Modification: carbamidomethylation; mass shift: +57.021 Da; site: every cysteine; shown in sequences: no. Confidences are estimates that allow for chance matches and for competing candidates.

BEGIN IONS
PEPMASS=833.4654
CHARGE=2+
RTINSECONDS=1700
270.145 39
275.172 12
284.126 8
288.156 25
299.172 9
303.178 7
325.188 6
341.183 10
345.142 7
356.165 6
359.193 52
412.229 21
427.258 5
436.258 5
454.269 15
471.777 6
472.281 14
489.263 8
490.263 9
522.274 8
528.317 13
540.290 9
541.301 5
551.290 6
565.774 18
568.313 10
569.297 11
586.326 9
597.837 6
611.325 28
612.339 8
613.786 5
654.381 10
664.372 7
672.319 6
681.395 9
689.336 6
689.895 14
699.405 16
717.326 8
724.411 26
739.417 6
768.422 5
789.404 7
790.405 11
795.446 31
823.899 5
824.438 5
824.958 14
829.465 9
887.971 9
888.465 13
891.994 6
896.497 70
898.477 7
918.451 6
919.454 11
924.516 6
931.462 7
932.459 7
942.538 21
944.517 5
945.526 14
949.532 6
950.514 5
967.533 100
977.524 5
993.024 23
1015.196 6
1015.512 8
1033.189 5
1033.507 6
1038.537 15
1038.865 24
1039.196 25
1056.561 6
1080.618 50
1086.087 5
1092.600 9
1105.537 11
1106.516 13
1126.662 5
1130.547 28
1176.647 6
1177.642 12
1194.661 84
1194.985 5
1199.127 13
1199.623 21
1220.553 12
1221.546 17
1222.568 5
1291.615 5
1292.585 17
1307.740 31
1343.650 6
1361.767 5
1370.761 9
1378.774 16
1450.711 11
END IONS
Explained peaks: 270.145 = b3-H2O, 275.172 = y3, 288.156 = b3, 299.172 = ALN internal, 341.183 = b4-H2O, 359.193 = b4, 412.229 = y4, 454.269 = b5-H2O, 472.281 = b5, 540.290 = y5, 568.313 = b6-H2O, 569.297 = b6-NH3, 586.326 = b6, 597.837 = y12++, 611.325 = y6, 654.381 = y13++, 681.395 = b7-H2O, 689.895 = y14++, 699.405 = b7, 724.411 = y7, 739.417 = y15++, 795.446 = y8, 824.958 = precursor-NH3++, 896.497 = y9, 924.516 = b10-H2O, 942.538 = b10, 949.532 = y10-H2O, 950.514 = y10-NH3, 967.533 = y10, 1080.618 = y11, 1126.662 = b12, 1176.647 = y12-H2O, 1177.642 = y12-NH3, 1194.661 = y12, 1307.740 = y13, 1361.767 = y14-NH3, 1378.774 = y14
Matches:
1) STVALNLATALAQHGAK - high, 99%
Mods: none
Elemental formula: C72H124N22O23
Calculated monoisotopic mass: 1664.9210 Da
Error: -2.8 ppm
Backbone bonds with an ion: 13 of 16
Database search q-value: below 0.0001
Protein: Iron-sulfur cluster carrier protein (MXAN_3803, Q1D5T8)
Protein's organism: Myxococcus xanthus
Order not shown by the fragments: S1-T2, G15-K17

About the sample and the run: Organism: Myxococcus xanthus DK 1622. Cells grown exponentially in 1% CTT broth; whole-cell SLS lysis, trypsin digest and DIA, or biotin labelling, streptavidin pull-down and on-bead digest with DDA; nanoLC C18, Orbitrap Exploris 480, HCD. The sample: strain: DK1622 background; material: cells. Cleaved with trypsin. Spectra were recorded on Orbitrap Exploris 480 using HCD fragmentation.